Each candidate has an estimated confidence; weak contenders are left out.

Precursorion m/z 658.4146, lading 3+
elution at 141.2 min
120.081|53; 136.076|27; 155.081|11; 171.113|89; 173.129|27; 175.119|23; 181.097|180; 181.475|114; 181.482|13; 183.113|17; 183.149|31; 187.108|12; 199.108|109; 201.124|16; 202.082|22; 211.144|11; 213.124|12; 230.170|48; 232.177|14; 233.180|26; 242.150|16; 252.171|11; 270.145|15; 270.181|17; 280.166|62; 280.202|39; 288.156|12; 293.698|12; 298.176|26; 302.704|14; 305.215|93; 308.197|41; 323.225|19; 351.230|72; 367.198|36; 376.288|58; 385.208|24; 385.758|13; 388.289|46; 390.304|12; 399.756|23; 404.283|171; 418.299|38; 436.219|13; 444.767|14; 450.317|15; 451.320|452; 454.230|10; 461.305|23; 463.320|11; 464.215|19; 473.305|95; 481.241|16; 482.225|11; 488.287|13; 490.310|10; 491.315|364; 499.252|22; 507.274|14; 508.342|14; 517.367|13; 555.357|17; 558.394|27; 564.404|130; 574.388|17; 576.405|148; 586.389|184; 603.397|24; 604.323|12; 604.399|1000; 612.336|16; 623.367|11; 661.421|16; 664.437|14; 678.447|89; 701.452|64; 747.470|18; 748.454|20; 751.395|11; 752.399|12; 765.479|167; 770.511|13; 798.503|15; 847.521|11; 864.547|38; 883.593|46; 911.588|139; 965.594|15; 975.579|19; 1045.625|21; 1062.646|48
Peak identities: y1 (451.320), y2 (564.404), y3 (678.447), y4 (765.479), y5 (864.547), y6 (965.594), y7 (1062.646), b1 (404.283), b2 (491.315), b3 (604.399), b4 (701.452), b5 (798.503), b6 (911.588), y3-NH3 (661.421), y4-H2O (747.470), y4-NH3 (748.454), y5-NH3 (847.521), y7-NH3 (1045.625), b2-H2O (473.305), b3-H2O (586.389), a1 (376.288), a2 (463.320), a3 (576.405), a5 (770.511), a6 (883.593), PT-CO internal (171.113), SL-CO internal (173.129), PT-H2O internal (181.097), SL-H2O internal (183.113), LP-CO internal (183.149), VS internal (187.108), PT internal (199.108), SL internal (201.124), SN internal (202.082), LP internal (211.144), TVS-H2O internal (270.145), SLP-H2O internal (280.166), TVS internal (288.156), SLP internal (298.176), LPP internal (308.197), PTVS internal (385.208), PTVSN internal (499.252), PTVSNI internal (612.336), intact tag (305.215)
Proposed sequence: (tmtpro)-VSLPPIPTVSNIK(tmtpro) (confident, 99%)
Modifications: a TMTpro tag on the N-terminus and a TMTpro tag on K13 | Monoisotopic mass: 1972.2218 Da | Mass error: +0.1 ppm | Bonds covered: 12 of 12 | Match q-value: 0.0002 | Taxon: Mus musculus | Order not shown by the fragments: none

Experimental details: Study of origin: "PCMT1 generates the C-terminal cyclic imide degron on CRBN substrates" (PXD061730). Species listed for the study: Homo sapiens and Mus musculus. The sample: run type: fraction series; material: hippocampus; tmt channels: wild type and Crbn knockout mice (4 each); fraction: 10. Enzyme: trypsin. The fragmentation method was HCD, and the measurements were made on Orbitrap Eclipse.